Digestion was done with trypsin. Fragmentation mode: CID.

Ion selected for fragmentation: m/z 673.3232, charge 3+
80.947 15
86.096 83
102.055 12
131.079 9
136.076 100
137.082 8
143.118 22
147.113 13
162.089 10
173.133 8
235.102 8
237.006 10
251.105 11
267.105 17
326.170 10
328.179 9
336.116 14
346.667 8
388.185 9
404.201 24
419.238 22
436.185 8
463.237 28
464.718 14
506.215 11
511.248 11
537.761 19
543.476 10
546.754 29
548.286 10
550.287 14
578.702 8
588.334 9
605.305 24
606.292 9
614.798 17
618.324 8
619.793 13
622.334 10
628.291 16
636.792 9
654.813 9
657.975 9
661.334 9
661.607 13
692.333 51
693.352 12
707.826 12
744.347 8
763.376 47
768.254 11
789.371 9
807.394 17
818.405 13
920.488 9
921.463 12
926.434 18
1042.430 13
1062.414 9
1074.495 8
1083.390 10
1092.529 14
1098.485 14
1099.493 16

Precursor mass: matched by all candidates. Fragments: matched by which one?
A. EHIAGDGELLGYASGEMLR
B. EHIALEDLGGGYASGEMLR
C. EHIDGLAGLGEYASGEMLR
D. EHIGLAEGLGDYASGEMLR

The peptide is EHIGLAEGLGDYASGEMLR (D).

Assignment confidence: near certain
Peak annotations: 136.076 Y immonium, 86.096 L/I immonium, 692.333 y6, 763.376 y7, 605.305 y5, 404.201 b8^2, 419.238 y3, 537.761 b11-H2O^2, 926.434 y8, 267.105 b2, 807.394 b8, 628.291 b12^2, 1099.493 y10 M+1, 336.116 internal GDY, 550.287 b5, 1092.529 b11, 1098.485 y10, 102.055 a1, 548.286 y4, 789.371 b8-H2O, 654.813 b13-H2O^2, 606.292 y11^2, 920.488 b9, 1074.495 b11-H2O, 346.667 y6^2